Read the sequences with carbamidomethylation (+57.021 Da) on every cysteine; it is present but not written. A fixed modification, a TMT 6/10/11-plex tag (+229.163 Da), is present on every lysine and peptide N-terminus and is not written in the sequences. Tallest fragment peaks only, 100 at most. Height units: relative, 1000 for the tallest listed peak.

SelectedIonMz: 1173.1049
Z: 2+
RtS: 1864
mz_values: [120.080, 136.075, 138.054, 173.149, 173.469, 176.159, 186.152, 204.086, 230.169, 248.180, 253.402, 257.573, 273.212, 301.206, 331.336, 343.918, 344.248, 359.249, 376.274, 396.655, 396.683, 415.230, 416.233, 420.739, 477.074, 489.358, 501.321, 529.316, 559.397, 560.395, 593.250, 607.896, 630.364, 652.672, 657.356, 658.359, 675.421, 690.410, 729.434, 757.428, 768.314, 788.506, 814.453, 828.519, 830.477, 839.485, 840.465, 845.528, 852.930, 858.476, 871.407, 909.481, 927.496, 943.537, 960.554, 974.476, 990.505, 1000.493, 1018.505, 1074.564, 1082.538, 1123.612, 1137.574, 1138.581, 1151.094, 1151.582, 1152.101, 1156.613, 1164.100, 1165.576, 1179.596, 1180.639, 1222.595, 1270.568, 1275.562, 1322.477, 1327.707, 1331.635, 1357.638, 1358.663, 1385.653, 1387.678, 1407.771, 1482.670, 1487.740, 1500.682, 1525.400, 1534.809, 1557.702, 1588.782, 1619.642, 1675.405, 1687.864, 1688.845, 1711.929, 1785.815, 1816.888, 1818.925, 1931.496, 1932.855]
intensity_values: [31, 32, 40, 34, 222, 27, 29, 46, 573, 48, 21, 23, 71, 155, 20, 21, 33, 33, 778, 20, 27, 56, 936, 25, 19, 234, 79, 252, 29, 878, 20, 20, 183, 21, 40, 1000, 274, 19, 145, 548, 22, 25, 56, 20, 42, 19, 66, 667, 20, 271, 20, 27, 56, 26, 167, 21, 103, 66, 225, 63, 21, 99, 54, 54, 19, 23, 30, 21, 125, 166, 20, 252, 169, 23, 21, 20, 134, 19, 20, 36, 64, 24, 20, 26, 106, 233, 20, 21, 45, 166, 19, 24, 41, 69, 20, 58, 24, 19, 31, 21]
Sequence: ADIEVTCFGYDGIDAIK (near certain)
Mods: only the fixed ones
Molecular formula: C99[13C]8H167N21[15N]2O33S
Monoisotopic mass: 2344.2026 Da
Mass error: -3.2 ppm
Intensity explained: 84%
Backbone bonds with an ion: 16 of 16
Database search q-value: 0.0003
Protein's organism: Chaetomium thermophilum
Observed mass: 2344.195 Da
Order taken from the database: none
Assigned peaks: 376.274 is y1 | 489.358 is y2 | 560.395 is y3 | 675.421 is y4 | 788.506 is y5 | 845.528 is y6 | 960.554 is y7 | 1123.612 is y8 | 1180.639 is y9 | 1327.707 is y10 | 1487.740 is y11 | 1588.782 is y12 | 1687.864 is y13 | 1816.888 is y14 | 301.206 is b1 | 416.233 is b2 | 529.316 is b3 | 658.359 is b4 | 757.428 is b5 | 858.476 is b6 | 1018.505 is b7 | 1165.576 is b8 | 1222.595 is b9 | 1385.653 is b10 | 1500.682 is b11 | 1557.702 is b12 | 1785.815 is b14 | 359.249 is y1-17 | 840.465 is b6-18 | 1000.493 is b7-18 | 1482.670 is b11-18 | 273.212 is a1 | 501.321 is a3 | 630.364 is a4 | 729.434 is a5 | 830.477 is a6 | 990.505 is a7 | 1137.574 is a8 | 1164.100 is parent-18^2+ | 120.080 is Imm-F | 136.075 is Imm-Y | 230.169 is intact tag | 1138.581 is a8 isotope

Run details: The origin of the sample is Thermochaetoides thermophila. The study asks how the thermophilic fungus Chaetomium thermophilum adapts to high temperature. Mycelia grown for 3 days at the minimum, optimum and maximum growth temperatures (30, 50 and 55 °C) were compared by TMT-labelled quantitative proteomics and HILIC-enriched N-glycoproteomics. Experimental condition: strain: CGMCC 3.17990; material: mycelium; medium: CCM medium; time: 3 days growth; temperature: 30, 50 and 55 °C mixed in one TMT set; fraction: 13. Cleaved with trypsin. Precursors were fragmented using HCD; instrument: Q Exactive Plus.